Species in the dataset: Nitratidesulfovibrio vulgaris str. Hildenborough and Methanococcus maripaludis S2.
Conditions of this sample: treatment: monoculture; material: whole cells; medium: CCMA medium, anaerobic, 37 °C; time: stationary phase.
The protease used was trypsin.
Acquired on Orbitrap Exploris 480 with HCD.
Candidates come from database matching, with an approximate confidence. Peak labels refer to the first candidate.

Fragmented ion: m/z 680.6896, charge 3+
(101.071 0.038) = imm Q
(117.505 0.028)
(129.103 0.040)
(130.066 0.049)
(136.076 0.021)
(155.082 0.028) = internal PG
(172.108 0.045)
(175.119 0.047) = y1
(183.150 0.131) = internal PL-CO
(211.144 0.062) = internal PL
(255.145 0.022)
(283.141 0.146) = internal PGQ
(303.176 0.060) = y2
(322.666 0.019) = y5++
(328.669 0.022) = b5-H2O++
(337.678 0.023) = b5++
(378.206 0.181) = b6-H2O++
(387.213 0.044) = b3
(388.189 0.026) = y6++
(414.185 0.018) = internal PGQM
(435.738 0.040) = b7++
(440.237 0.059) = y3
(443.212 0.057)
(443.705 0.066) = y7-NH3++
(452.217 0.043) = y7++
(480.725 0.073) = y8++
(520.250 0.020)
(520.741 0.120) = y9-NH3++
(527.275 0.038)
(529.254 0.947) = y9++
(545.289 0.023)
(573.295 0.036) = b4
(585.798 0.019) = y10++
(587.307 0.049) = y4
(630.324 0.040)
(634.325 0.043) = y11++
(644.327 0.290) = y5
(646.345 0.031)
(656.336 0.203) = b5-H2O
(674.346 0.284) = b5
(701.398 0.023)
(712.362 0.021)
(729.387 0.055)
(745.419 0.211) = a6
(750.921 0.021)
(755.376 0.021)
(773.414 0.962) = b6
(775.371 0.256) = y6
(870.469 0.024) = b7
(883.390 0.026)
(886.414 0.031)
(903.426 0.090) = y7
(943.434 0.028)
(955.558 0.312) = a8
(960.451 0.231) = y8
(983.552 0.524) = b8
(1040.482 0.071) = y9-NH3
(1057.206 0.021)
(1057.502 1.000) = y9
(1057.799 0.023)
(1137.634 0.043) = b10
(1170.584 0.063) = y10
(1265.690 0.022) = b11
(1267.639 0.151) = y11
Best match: RVMWTVPLPGQMGFHQR
ID confidence: near certain, 99%
PTMs: none
Elemental formula: C92H142N28O21S2
Theoretical neutral mass: 2039.0346 Da
Precursor error: +6.1 ppm
Bond coverage: 14 of 16
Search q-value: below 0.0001
Protein match: Large ribosomal subunit protein uL3 (rpl3, Q6LX10)
Organism: Methanococcus maripaludis
Residues whose order the peaks leave open: R1-M3